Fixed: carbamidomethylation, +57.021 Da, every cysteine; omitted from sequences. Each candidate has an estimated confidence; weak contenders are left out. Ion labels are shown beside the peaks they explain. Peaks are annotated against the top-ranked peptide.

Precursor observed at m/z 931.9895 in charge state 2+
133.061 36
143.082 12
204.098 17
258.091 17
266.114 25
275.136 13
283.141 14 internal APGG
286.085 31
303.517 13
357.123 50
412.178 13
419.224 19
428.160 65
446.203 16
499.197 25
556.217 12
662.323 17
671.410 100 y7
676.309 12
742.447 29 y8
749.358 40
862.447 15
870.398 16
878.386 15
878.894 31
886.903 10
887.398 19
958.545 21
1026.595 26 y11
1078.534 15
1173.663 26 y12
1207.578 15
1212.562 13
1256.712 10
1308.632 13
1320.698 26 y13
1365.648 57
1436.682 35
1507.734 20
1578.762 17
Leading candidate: EGGLSVM(ox)FGNLAPGGSIIK [good]
Modifications: oxidation on M7
Elemental formula: C82H135N21O26S
Monoisotopic mass: 1861.9608 Da
Precursor error: +2.0 ppm
Cleavages seen: 5 of 18
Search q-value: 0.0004
From protein: Dihydroxy-acid dehydratase (ilvD, A0ABT6TIQ8)
Neutral mass: 1861.964 Da

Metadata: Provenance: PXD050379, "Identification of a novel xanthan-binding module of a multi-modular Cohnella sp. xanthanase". The origin of the sample is Cohnella sp. Experimental condition: strain: 56 VKM B-36720; genome: JAZDQE000000000; material: culture supernatant (secretome); extract: in-gel tryptic digest. The proteins were cleaved with trypsin. Note that the data were acquired on Q Exactive HF with HCD fragmentation.